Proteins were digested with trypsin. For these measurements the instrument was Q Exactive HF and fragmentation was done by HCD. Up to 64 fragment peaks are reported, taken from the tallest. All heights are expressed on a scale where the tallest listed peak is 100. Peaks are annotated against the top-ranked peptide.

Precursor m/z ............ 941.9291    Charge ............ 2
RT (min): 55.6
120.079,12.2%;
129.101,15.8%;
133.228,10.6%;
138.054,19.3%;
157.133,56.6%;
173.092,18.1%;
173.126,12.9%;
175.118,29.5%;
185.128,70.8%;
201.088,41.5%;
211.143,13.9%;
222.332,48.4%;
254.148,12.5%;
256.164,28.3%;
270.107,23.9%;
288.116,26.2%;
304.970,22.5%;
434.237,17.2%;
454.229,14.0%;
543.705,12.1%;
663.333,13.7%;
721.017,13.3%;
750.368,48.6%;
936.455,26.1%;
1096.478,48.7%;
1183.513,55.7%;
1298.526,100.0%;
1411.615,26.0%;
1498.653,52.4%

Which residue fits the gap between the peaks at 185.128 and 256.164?
Gap: 71.036 | Match: alanine (A) | Residue mass: 71.037

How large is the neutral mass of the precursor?
The m/z less the proton mass (1.00728), all multiplied by 2, is 1881.844 Da.

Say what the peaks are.
157.133,a2
173.092,internal AT
175.118,y1
185.128,b2
201.088,internal AE
256.164,b3
270.107,internal AES-H2O
288.116,internal AES
434.237,y4
454.229,b5-H2O
663.333,y7
750.368,y8
936.455,y9
1096.478,y10
1183.513,y11
1298.526,y12
1411.615,y13
1498.653,y14

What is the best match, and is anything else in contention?
AIAESLN[Deamidated]SC[Carbamidomethyl]WSSAASATR (99%)

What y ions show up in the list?
y1, y4, y7, y8, y9, y10, y11, y12, y13 and y14.

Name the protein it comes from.
BRCA1-A complex subunit RAP80 (Uimc1, Q5U5Q9), residues 113 to 130.